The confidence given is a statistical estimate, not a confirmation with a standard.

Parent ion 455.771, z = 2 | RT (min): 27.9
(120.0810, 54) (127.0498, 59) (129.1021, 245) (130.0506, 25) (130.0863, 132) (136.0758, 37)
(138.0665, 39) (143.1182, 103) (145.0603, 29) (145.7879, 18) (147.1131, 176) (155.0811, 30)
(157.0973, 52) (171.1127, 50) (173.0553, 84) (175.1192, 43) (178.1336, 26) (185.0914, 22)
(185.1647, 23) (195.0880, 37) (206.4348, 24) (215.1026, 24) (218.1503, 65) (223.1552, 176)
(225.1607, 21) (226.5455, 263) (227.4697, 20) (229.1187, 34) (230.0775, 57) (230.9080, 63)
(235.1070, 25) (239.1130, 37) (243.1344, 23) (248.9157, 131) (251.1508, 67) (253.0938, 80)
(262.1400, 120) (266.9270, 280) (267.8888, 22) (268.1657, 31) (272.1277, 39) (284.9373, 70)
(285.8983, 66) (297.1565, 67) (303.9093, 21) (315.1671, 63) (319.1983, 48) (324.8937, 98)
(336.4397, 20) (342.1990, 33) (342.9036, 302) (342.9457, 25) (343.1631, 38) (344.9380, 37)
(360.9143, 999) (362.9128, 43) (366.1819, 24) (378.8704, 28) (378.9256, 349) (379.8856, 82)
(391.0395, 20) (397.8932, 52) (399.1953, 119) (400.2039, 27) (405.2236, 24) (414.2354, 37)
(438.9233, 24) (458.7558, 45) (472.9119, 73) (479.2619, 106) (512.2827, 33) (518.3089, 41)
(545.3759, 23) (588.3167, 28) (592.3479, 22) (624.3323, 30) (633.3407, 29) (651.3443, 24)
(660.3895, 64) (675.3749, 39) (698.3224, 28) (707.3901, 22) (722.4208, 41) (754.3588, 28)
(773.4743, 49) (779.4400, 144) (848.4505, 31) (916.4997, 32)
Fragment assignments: 147.1131 y1 | 218.1503 y2 | 319.1983 y3 | 660.3895 y6 | 773.4743 y7 | 251.1508 b2 | 366.1819 b3 | 479.2619 b4 | 592.3479 b5 | 129.1021 y1-18 | 130.0863 y1-17 | 223.1552 a2
Match: HIDLLTAK [99%]
Modifications: none
Formula: C41H71N11O12
Explained intensity: 18%
Cleavages seen: 7 of 7
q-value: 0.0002
Protein: type I protein arginine methyltransferase (DAEQUDRAFT_723257, A0A165SJK9)
Precursor neutral mass: 909.527 Da
Order taken from the database: none

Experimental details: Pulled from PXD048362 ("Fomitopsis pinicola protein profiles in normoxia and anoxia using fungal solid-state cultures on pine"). Organism: Fomitopsis pinicola. The protein sample was treated with trypsin for digestion. Measurements were performed with Orbitrap Exploris 480 as the instrument.